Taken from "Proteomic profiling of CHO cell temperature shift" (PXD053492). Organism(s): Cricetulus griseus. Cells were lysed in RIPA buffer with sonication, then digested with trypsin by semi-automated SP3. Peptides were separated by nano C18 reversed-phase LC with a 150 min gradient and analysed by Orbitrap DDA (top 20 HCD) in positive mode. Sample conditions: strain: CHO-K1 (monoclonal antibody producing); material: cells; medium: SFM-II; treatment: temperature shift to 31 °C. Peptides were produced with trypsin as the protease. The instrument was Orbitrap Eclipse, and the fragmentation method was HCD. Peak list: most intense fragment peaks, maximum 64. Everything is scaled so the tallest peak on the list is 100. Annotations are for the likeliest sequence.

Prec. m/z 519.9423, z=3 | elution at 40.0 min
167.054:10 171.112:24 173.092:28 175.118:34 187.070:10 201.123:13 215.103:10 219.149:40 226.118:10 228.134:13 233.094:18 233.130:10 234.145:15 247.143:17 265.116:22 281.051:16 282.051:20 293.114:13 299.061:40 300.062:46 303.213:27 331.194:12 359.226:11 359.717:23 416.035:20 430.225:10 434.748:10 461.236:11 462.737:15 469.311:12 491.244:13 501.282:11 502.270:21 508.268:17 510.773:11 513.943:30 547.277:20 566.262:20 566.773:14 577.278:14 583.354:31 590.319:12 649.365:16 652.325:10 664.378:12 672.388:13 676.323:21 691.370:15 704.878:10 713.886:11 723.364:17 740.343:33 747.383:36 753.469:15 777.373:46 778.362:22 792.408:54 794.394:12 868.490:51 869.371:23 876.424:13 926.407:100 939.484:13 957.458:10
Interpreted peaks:
ion	m/z
y1	175.118
y2	303.213
y7	868.490
y7++	434.748
y11++	649.365
y12++	713.886
y10-NH3++	590.319
y12-H2O++	704.878
a2	233.094
prec-H2O+++	513.943
First choice: METQSIHVSELKR (90%)
Modified residues: none; Cleavages seen: 5 of 12; Precursor neutral mass: 1556.805 Da; Stretches of unproven order: T3-I6, H7-L11